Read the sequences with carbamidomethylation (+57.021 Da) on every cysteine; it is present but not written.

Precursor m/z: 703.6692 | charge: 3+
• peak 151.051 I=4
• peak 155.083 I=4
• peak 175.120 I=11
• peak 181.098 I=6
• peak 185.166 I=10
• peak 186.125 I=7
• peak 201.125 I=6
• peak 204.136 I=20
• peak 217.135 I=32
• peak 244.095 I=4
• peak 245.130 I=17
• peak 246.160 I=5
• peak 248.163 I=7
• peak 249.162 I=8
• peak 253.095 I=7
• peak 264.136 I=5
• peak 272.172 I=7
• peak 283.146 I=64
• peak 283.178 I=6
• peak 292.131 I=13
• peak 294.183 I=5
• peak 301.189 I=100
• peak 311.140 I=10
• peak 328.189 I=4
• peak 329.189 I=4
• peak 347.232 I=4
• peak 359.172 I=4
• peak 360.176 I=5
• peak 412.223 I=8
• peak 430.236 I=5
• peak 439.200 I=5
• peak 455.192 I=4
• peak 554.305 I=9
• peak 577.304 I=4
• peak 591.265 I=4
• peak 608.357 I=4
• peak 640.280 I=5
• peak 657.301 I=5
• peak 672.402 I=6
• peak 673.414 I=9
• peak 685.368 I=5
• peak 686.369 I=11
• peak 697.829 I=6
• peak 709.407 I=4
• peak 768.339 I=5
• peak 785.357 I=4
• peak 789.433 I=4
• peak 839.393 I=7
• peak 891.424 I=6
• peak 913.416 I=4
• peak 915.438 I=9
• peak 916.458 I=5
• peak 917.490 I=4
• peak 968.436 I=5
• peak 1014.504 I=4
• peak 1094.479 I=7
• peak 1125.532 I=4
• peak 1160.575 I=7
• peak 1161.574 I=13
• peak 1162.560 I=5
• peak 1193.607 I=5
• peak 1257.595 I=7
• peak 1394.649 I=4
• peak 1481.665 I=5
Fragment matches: y2 = 204.136; y3 = 301.189; y4 = 430.236; y5 = 577.304; y9 = 915.438; y10 = 1014.504; y12 = 1257.595; y13 = 1394.649; y13(2+) = 697.829; b2 = 311.140; b3 = 439.200; y2-H2O = 186.125; y3-H2O = 283.178; y4-H2O = 412.223; y11-NH3 = 1125.532; y16-NH3(2+) = 891.424; a2 = 283.146; int PG = 155.083; int DQ = 244.095; int HD = 253.095; int YQ-CO = 264.136; int YQ = 292.131; int YQY = 455.192
Peptide matches:
1. FYQYIHDQVGH[Oxidation]GAFEPGK [0.70]
Precursor neutral mass: 2107.986 Da

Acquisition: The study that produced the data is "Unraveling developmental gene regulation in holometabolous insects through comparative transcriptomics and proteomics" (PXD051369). Species sampled: Bombyx mori. Sample conditions: material: whole animal; time: egg, freshly laid (white); stage: egg. Digest: trypsin. Recorded with HCD fragmentation (instrument: Orbitrap Exploris 480).